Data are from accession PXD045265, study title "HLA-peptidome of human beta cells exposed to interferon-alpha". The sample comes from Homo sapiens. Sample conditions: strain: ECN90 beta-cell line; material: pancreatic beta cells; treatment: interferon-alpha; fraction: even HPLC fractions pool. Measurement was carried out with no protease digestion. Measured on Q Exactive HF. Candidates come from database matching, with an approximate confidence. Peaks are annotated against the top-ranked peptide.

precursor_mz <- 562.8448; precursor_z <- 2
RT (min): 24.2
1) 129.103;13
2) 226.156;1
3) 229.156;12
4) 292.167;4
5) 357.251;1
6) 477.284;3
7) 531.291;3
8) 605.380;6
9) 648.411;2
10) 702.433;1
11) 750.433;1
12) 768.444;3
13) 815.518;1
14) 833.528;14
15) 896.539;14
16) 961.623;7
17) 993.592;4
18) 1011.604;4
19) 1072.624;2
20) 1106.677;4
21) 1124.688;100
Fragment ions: 229.156 y2 | 292.167 b2 | 357.251 y3 | 477.284 b4 | 605.380 b5 | 648.411 y5 | 750.433 b6-H2O | 768.444 b6 | 833.528 y7 | 896.539 b7 | 961.623 y8 | 993.592 b8 | 1124.688 prec
Peptide: YKGKKYKPL
Confidence: secure
Mass error: -0.3 ppm
Cleavages seen: 7 of 8
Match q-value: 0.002
Protein: Large ribosomal subunit protein uL29 (RPL35, P42766)
Protein positions: 73-81
Measured neutral mass: 1123.675 Da